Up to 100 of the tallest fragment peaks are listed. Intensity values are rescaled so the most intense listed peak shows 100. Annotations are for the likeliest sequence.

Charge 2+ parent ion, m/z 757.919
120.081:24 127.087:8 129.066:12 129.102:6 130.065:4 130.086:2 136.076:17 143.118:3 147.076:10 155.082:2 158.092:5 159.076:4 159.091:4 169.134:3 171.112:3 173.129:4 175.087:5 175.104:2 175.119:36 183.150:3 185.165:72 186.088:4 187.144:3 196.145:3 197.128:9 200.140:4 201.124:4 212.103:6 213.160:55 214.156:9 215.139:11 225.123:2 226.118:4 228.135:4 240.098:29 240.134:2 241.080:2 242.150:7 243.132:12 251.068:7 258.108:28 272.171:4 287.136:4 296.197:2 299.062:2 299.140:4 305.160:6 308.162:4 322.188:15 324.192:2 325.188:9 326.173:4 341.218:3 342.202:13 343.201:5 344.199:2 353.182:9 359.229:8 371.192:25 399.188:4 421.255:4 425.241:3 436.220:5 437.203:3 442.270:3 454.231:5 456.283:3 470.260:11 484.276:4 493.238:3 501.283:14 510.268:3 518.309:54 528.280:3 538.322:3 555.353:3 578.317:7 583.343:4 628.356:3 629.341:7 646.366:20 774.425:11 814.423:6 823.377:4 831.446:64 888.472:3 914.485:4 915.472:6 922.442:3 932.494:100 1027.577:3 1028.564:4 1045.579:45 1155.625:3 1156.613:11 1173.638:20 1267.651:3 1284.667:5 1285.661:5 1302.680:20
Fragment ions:
ion	m/z
y1 +R	175.12
y2 +F	322.19
y3 +V	421.26
y4 +P	518.31
y5 +Q	646.37
y6 +Q	774.43
y7 +G	831.45
y8 +T	932.49
y9 +L	1045.58
y10 +Q	1173.64
y11 +E	1302.68
b2 +VL	213.16
b3 +E	342.20
b4 +Q	470.26
b5 +L	583.34
y1-NH3	158.09
y2-NH3	305.16
y4-NH3	501.28
y5-NH3	629.34
y7-NH3	814.42
y8-H2O	914.49
y8-NH3	915.47
y9-H2O	1027.58
y10-H2O	1155.63
y10-NH3	1156.61
y10-H2O^2	578.32
y11-H2O	1284.67
y11-NH3	1285.66
b3-H2O	324.19
a2	185.17
a5	555.35
int. TG	159.08
int. PV-CO	169.13
int. GQ	186.09
int. LT-CO	187.14
int. PV	197.13
int. QL-CO	214.16
int. LT	215.14
int. LE-H2O	225.12
int. QP	226.12
int. EQ-H2O	240.10
int. QL	242.15
int. LE	243.13
int. EQ	258.11
int. TGQ	287.14
int. QPV	325.19
int. PVF	344.20
int. LEQ-H2O	353.18
int. LEQ	371.19
int. LEQL	484.28
Imm-F	120.08
Best match: VLEQLTGQQPVFR
Match probability: 99%
Modified residues: none
Monoisotopic mass: 1513.8253 Da
Explained intensity: 80%
Cleavages seen: 11 of 12
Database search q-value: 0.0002
Residues the ladder does not order: V1-L2

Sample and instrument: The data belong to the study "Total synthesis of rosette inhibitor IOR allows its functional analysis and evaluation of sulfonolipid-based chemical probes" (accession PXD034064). Protease for the digest: trypsin.